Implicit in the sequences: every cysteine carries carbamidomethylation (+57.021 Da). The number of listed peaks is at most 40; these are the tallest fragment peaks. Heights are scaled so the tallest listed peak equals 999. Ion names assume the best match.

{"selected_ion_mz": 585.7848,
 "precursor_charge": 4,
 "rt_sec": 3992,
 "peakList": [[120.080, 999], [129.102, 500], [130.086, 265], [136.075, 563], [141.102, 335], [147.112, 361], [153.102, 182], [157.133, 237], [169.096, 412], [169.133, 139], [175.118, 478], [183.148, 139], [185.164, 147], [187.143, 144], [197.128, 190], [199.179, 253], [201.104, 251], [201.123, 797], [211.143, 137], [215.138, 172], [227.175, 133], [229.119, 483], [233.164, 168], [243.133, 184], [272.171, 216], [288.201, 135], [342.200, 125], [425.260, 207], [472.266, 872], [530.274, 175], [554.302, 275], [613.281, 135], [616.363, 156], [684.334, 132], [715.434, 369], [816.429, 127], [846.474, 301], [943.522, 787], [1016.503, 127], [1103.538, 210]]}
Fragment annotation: 175.118 y_1 | 288.201 y_2 | 425.260 y_3 | 554.302 y_4 | 816.429 y_6 | 1016.503 y_8 | 1103.538 y_9 | 169.096 b_2 | 613.281 b_6 | 141.102 a_2 | 136.075 imm. Y
Possible peptides:
* PALDSELLTCHSAEYVEHLR (probable, 90%)
Formula: C101H158N28O34S
Monoisotopic mass: 2339.1216 Da
Explained intensity: 25%
Cleavages seen: 9 of 19
Protein match: Protein deacetylase HDAC6 (Hdac6, Q9Z2V5)
Measured neutral mass: 2339.110 Da

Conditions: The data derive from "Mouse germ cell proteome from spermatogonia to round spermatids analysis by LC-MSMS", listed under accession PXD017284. The sample originates from Mus musculus. Experimental condition: material: male germ cells; fraction: fraction 2. The protease used was trypsin. The peptide ions were fragmented by HCD; the mass spectrometer was Q Exactive HF.